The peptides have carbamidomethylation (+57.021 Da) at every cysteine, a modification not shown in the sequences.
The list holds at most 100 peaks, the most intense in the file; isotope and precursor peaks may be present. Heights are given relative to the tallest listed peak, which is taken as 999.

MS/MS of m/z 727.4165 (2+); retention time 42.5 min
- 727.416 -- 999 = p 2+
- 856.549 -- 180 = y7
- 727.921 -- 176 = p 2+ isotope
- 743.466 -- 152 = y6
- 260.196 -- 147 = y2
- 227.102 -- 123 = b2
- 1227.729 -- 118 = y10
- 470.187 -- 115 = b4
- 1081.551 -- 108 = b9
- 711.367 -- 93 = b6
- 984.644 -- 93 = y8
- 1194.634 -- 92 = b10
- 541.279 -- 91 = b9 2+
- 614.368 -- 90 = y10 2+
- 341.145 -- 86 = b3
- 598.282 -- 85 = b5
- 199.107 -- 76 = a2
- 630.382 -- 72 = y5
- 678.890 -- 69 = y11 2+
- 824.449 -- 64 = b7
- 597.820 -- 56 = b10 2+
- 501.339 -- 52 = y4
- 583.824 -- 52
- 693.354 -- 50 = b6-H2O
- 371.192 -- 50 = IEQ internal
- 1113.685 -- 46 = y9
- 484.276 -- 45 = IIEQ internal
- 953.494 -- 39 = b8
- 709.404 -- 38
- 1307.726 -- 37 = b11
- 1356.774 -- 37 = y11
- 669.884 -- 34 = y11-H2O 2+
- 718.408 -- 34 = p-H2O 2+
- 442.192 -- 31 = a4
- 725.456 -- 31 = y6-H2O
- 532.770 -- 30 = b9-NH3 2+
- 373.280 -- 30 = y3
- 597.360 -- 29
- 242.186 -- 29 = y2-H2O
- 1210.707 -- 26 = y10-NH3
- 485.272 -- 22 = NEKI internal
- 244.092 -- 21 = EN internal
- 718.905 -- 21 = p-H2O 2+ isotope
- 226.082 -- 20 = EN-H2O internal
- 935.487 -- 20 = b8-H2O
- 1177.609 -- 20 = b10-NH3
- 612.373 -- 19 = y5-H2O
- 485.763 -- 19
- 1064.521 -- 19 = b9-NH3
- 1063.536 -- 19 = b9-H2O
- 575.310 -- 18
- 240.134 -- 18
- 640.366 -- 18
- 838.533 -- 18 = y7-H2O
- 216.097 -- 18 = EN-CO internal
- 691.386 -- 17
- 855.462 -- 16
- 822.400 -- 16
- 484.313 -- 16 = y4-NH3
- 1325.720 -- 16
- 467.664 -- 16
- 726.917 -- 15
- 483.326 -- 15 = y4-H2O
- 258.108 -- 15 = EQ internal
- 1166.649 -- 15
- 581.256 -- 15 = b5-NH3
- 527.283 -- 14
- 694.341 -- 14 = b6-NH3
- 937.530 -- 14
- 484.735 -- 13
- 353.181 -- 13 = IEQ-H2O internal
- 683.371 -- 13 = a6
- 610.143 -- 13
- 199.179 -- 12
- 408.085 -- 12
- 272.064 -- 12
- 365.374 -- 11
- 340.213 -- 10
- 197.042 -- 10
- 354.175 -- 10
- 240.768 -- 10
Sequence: PENEKIIEQILK
Confidence in the match: 0.99
Other contenders: none in contention
Modifications: none; Formula: C65H112N16O21; Precursor error: -0.2 ppm; Intensity explained: 90%; Cleavages seen: 11 of 11; Protein: Uncharacterized protein (CTHT_0052320, G0SDM6); Protein positions: 120-131; Species: Chaetomium thermophilum; Measured neutral mass: 1452.818 Da; Termini: one end was not made by the enzyme

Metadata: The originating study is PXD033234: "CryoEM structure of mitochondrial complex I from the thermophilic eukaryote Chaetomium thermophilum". Origin (species): Thermochaetoides thermophila. Experimental condition: material: purified mitochondrial complex I. Proteolysis was carried out with trypsin. Note that the data were acquired on Orbitrap Fusion Lumos with HCD fragmentation.